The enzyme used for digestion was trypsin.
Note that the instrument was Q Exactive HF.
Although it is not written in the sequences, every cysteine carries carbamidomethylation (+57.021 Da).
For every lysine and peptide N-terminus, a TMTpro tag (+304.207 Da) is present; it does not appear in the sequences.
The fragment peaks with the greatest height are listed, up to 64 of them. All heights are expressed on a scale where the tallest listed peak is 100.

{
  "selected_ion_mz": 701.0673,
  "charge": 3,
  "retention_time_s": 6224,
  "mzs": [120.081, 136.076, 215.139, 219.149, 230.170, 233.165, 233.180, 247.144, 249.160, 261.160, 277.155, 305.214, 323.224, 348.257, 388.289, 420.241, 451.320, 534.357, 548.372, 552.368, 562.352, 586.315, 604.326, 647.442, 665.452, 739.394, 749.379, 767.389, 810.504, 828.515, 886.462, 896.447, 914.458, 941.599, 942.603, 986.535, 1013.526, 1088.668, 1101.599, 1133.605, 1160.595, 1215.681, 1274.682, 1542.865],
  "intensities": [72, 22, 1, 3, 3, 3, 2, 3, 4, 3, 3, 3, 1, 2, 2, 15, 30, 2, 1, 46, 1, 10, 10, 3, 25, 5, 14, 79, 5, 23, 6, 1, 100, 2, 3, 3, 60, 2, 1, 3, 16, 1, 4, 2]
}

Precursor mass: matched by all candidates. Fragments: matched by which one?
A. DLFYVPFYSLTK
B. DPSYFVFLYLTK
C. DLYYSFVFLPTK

B fits best.

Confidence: high
Identified fragments:
914.458 b5
767.389 b4
120.081 immonium F
1013.526 b6
552.368 y2
451.320 y1
665.452 y3
828.515 y4
136.076 immonium Y
1160.595 b7
420.241 b1
749.379 b4-18
586.315 b3-18
604.326 b3
886.462 a5
739.394 a4
810.504 y4-18
249.160 internal LY-28
305.214 whole tag
247.144 internal FV
261.160 internal FL
277.155 internal LY
647.442 y3-18
233.165 internal FL-28
219.149 internal FV-28
1088.668 y6
941.599 y5
534.357 y2-18
896.447 b5-18
215.139 internal LT